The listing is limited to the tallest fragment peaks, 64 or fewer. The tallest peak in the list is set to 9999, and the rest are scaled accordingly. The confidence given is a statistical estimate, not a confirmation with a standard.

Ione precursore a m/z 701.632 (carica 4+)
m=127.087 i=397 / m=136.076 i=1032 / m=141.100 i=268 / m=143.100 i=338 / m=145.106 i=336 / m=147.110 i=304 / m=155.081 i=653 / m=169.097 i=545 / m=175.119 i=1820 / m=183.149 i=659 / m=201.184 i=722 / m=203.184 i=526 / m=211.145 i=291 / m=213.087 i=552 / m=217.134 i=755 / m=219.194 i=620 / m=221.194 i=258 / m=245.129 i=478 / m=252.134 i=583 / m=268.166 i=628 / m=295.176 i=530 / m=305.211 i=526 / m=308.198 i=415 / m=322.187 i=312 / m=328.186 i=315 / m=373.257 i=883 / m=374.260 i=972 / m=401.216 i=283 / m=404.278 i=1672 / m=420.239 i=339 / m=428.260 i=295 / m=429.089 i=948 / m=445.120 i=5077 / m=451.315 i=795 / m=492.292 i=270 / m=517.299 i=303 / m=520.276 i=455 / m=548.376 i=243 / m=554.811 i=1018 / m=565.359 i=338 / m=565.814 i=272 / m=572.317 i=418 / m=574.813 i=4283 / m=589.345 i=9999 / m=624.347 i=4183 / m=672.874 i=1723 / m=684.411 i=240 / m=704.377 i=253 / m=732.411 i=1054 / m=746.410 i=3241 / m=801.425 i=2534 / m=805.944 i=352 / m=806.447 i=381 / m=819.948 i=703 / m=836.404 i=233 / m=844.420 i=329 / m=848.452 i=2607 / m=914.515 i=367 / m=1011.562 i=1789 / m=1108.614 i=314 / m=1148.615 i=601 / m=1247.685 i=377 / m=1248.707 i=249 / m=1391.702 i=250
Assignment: [iTRAQ8plex]-VSVTARDDVPFFGPPLPDPAVFR
Match confidence: 99%
Alternative assignments: n/a
Chemical formula: C124[13C]7H199N32[15N]O35
Explained intensity: 74%
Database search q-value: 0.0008
Precursor neutral mass: 2802.499 Da
Stretches of unproven order: S2-D7, A20-V21
Ion assignments: 127.087 [GP-CO internal]; 141.100 [PA-CO internal]; 155.081 [GP internal]; 169.097 [PA internal]; 175.119 [y1+]; 183.149 [PL-CO internal]; 211.145 [PL internal]; 213.087 [PD internal]; 217.134 [PF-CO internal]; 245.129 [PF internal]; 252.134 [GPP internal]; 268.166 [PAV internal]; 295.176 [y5++]; 305.211 [cleaved tag]; 308.198 [PPL internal]; 322.187 [y2+]; 401.216 [y7++]; 404.278 [b1+]; 428.260 [VTAR internal]; 492.292 [y4+]; 517.299 [b7++]; 520.276 [PPLPD internal]; 554.811 [y10++]; 565.814 [b8-H2O++]; 572.317 [y5-NH3+]; 574.813 [b8++]; 589.345 [y5+]; 624.347 [b9++]; 672.874 [b10++]; 704.377 [y6+]; 746.410 [b11++]; 801.425 [y7+]; 819.948 [b12++]; 848.452 [b13++]; 914.515 [y8+]; 1011.562 [y9+]; 1108.614 [y10+]; 1148.615 [b8+]; 1247.685 [b9+]; 1248.707 [b9+ M+1]

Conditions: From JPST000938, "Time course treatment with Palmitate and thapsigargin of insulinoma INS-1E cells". The sample was obtained from Rattus rattus. Recorded for this sample: material: INS-1E insulinoma cells; strain: INS-1E. The protease used was trypsin. Which instrument and fragmentation? LTQ Orbitrap Velos and HCD.